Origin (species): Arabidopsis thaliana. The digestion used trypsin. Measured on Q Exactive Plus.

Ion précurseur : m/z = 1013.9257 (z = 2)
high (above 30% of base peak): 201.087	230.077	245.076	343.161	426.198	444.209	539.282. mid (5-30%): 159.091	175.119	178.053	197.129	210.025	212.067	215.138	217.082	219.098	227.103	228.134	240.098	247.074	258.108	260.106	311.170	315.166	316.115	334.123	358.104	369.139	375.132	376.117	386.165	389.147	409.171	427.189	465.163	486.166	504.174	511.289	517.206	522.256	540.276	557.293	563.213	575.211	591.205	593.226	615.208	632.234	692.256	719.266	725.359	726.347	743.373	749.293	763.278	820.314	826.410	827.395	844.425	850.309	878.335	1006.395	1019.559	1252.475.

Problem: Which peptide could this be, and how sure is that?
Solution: DNLTLWTSDMQEQMDEA [confident]

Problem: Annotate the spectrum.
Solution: y2 219.098; y3 334.123; y4 465.163; y5 593.226; b2 230.077; b3 343.161; b4 444.209; b5 557.293; b6 743.373; b7 844.425; y2-H2O 201.087; y3-H2O 316.115; y5-H2O 575.211; b2-H2O 212.067; b4-H2O 426.198; b5-H2O 539.282; b6-H2O 725.359; b6-NH3 726.347; b7-H2O 826.410; b7-NH3 827.395; a3 315.166; int. LT-H2O 197.129; int. LT 215.138; int. DE-CO 217.082; int. NL 228.134; int. QE-H2O 240.098; int. DE 245.076; int. DM 247.074; int. QE 258.108; int. MQ 260.106; int. MDE-H2O 358.104; int. DMQ 375.132; int. MDE 376.117; int. QEQ 386.165; int. MQE 389.147; int. DMQE 504.174; int. MQEQ 517.206; immonium W 159.091

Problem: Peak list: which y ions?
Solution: y2, y3, y4 and y5.

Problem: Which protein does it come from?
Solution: 14-3-3-like protein G-BOX factor 14 lambda (GRF6, P48349), residues 232 to 248 (shared; other genes: 1).

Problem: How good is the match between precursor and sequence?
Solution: m/z calculated: 1013.9221. Resulting error: +3.6 ppm.

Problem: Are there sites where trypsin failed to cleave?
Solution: None present.